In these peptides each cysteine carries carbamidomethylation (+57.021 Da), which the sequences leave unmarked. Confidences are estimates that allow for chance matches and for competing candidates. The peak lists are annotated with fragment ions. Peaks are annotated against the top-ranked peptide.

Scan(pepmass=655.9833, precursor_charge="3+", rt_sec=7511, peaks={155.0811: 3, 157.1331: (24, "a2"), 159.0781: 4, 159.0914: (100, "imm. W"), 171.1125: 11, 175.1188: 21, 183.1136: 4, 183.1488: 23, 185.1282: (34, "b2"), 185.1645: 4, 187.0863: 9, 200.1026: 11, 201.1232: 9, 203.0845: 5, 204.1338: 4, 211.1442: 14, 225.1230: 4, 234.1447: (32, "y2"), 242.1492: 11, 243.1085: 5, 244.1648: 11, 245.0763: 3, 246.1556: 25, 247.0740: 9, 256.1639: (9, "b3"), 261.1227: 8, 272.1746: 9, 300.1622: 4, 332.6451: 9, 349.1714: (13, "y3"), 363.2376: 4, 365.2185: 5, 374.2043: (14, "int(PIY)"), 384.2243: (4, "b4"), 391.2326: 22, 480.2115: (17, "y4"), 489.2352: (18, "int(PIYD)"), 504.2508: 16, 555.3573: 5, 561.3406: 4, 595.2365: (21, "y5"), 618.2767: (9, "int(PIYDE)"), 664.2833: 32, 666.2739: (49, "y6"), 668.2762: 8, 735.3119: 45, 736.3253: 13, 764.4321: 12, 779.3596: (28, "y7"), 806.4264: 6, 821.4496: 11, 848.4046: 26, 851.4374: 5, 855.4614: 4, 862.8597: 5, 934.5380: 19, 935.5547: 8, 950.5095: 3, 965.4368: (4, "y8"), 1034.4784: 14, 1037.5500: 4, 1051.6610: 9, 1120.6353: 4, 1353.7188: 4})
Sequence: ALAQPIYDEWLADMDSK
ID confidence: highly likely, 90%
Chemical formula: C88H132N20O29S | Calculated mass: 1964.9190 Da | Precursor error: +4.6 ppm | Intensity explained: 43% | Bonds covered: 10 of 16 | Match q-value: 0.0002 | Species: Ruegeria pomeroyi | Neutral mass: 1964.928 Da
Probably co-isolated: LGPPPVPYLWLACGSQGR, 3+, precursor 656.68. Ions: b2 171.1125, y1 175.1188, b4 365.2185, y5 504.2508, b6 561.3406, y6 664.2833, b8 821.4496, y8 848.4046, b9 934.5380, y9 1034.4784

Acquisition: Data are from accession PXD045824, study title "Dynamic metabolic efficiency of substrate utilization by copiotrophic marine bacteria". The study's record names Alteromonas macleodii and Ruegeria pomeroyi DSS-3. Two copiotrophic marine bacteria, Ruegeria pomeroyi DSS-3 and Alteromonas macleodii MIT1002, were grown in batch culture on glucose, acetate, or both at equal carbon equivalents. Growth, uptake, respiration and gene and protein expression were followed through the growth cycle to understand determinants of bacterial growth and carbon use efficiency. Proteomes of biological triplicates were measured by label-free LC-MS/MS. Experimental condition: strain: DSS-3; material: cells; medium: acetate. The protease here was trypsin. Spectra were acquired on Orbitrap Fusion.